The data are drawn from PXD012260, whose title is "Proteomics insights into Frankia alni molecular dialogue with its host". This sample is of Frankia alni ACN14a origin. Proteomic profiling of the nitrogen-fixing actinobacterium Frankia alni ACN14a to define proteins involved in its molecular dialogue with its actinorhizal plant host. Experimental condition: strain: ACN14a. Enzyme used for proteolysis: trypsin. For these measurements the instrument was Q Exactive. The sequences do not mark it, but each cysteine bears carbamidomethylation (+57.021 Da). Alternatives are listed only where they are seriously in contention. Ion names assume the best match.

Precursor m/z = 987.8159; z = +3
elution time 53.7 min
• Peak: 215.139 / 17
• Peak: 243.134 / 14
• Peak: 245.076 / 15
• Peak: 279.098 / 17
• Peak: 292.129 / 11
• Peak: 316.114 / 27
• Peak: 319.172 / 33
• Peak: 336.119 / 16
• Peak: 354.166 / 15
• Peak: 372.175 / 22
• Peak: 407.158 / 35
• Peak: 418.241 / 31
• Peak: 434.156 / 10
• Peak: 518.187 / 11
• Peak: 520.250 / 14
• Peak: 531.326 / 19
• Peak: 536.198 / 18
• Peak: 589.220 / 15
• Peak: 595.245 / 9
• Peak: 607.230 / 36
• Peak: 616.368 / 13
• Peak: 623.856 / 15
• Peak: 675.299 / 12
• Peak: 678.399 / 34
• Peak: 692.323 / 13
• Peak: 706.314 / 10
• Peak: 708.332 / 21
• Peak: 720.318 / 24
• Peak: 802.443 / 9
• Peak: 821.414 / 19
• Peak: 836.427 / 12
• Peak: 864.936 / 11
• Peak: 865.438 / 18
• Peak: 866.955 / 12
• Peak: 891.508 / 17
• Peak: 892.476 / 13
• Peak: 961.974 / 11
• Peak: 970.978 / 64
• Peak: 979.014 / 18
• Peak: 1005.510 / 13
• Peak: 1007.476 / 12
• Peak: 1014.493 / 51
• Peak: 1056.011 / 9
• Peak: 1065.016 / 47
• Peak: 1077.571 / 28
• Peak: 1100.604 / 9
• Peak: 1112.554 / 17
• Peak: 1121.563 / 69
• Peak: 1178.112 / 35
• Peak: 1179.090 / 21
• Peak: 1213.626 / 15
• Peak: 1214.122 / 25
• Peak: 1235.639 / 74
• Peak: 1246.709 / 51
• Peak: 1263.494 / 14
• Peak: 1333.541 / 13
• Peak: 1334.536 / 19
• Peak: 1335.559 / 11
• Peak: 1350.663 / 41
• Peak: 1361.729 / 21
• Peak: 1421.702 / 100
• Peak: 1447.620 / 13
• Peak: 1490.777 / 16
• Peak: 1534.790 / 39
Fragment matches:
ion	m/z
y3	319.17
y4	418.24
y5	531.33
y6	678.40
y8	891.51
y10	1077.57
y12	1235.64
y13	1350.66
y14	1421.70
y15	1534.79
y16²⁺	836.43
y17²⁺	864.94
y19²⁺	970.98
y20²⁺	1014.49
y21²⁺	1065.02
y22²⁺	1121.56
y23²⁺	1178.11
y24²⁺	1213.63
b3	292.13
b4	407.16
b5	536.20
b6	607.23
b7	720.32
y19-H2O²⁺	961.97
y21-H2O²⁺	1056.01
y22-H2O²⁺	1112.55
b5-H2O	518.19
b6-H2O	589.22
a7	692.32
int LT	215.14
int DE	245.08
int YD	279.10
int DEA	316.11
int GYD	336.12
int PN(+0.98)GHI	520.25
y17²⁺+i	865.44
y24²⁺+i	1214.12
Candidate: AGYDEAILTSPN(+0.98)GHIADGTGENVFIVSGR
Probability correct: 95%
PTMs: deamidation on N12
Matched intensity: 71%
Bond coverage: 20 of 28
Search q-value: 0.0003
Source protein: Branched-chain-amino-acid aminotransferase (ilvE, Q0RDJ5)
Residues: 167-195
Species: Frankia alni
Observed mass: 2960.426 Da